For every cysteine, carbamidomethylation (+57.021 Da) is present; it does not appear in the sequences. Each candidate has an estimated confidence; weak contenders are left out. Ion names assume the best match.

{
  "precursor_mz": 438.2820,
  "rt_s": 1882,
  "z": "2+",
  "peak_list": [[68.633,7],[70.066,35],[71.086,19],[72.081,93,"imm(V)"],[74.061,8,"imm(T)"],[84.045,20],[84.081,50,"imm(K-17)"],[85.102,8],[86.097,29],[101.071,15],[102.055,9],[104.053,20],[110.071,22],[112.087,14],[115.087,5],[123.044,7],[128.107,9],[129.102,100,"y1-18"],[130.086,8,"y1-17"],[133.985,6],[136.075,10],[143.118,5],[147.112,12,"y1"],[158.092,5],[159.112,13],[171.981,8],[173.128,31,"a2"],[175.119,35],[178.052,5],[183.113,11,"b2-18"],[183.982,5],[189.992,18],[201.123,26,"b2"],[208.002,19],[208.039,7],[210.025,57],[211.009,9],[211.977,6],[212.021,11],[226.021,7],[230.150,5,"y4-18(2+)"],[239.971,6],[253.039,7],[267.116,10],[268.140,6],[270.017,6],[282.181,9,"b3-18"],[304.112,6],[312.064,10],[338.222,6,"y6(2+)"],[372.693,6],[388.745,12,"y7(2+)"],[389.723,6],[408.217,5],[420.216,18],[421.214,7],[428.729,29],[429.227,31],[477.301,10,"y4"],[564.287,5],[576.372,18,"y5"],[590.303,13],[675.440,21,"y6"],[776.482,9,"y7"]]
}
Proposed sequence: VTVVTTKK
Estimated confidence: 98%
Formula: C39H74N10O12
Calculated mass: 874.5488 Da
Intensity explained: 41%
Bond coverage: 5 of 7
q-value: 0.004
Cleavage: one end was not made by the enzyme

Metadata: The study covers Homo sapiens and Mus musculus. For digestion, trypsin was used. MS used: Q Exactive.